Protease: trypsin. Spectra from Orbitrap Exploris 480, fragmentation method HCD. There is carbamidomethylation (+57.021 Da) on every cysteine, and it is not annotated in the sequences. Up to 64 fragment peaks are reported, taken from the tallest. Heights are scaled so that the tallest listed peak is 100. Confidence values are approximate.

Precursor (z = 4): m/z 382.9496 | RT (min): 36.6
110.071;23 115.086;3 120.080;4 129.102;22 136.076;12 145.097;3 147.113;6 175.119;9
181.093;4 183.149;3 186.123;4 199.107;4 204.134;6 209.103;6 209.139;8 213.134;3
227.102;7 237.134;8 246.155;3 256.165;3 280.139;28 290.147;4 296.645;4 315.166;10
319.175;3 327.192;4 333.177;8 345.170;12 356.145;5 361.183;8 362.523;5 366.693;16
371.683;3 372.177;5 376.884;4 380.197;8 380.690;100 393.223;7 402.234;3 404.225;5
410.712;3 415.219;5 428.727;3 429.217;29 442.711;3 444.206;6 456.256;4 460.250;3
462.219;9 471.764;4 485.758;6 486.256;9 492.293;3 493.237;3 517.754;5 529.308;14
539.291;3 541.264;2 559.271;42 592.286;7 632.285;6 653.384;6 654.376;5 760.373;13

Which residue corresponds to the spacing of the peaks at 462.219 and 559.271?
gap=97.052; residue=proline (P); residue mass=97.053

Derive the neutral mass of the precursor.
In daltons, 1527.769, from (m/z − 1.00728) × 4.

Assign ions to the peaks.
147.113 -> y1; 204.134 -> y2; 333.177 -> y3; 462.219 -> y4; 559.271 -> y5; 280.139 -> y5^2; 186.123 -> b2; 592.286 -> b6; 296.645 -> b6^2; 345.170 -> b7^2; 760.373 -> b8; 380.690 -> b8^2; 429.217 -> b9^2; 485.758 -> b10^2; 129.102 -> y1-18; 315.166 -> y3-18; 444.206 -> y4-18; 541.264 -> y5-18; 460.250 -> y9-18^2; 371.683 -> b8-18^2; 372.177 -> b8-17^2; 199.107 -> internal-PE-28; 227.102 -> internal-PE; 356.145 -> internal-PEE; 110.071 -> imm(H)

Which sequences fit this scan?
KGPN[Deamidated]HGPAPIPEEGK
Confidence: 90%

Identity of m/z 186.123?
m/z 186.123 corresponds to b2, i.e. the first 2 residues (KG), charge 1+.

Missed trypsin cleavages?
Cleavage did not occur after K1; the total is 1.